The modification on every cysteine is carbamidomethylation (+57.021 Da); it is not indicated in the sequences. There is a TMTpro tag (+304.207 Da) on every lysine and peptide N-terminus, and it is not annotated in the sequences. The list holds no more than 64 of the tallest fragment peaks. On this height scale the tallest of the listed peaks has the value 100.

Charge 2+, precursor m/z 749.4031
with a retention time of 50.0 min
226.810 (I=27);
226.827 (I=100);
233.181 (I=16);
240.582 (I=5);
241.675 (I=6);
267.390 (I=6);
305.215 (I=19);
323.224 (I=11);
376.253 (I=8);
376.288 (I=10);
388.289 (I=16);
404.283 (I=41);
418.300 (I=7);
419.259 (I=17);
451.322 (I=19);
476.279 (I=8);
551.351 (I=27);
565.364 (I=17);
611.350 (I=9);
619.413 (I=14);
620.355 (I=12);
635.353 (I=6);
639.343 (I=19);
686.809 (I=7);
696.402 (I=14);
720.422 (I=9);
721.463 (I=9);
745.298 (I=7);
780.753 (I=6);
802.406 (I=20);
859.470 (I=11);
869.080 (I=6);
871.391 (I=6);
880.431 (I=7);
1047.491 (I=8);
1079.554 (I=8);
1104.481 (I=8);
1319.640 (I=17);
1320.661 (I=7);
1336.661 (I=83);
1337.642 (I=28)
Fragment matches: y1 451.322 | y2 565.364 | y3 696.402 | y4 859.470 | y6 1079.554 | b1 419.259 | b2 476.279 | b3 639.343 | b4 802.406 | b6 1047.491 | a3 611.350 | intact tag 305.215
First choice: NGYYMNK
Posterior probability: 99%
Molecular formula: C55[13C]14H106N12[15N]4O18S
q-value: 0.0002
Measured neutral mass: 1496.792 Da
Order not fixed by the main ion series: none

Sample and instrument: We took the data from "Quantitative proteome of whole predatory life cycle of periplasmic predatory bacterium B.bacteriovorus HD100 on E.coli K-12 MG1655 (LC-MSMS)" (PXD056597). organism=Bdellovibrio bacteriovorus HD100. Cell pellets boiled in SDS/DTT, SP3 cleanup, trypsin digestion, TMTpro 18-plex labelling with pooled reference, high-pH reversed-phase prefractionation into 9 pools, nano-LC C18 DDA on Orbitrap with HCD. Sample conditions: strain: HD100 and K-12 MG1655; material: cell pellet; genotype: wild type; medium: Ca/HEPES buffer. Protease for the digest: trypsin. The mass spectrometer used for acquisition was Orbitrap Fusion Lumos.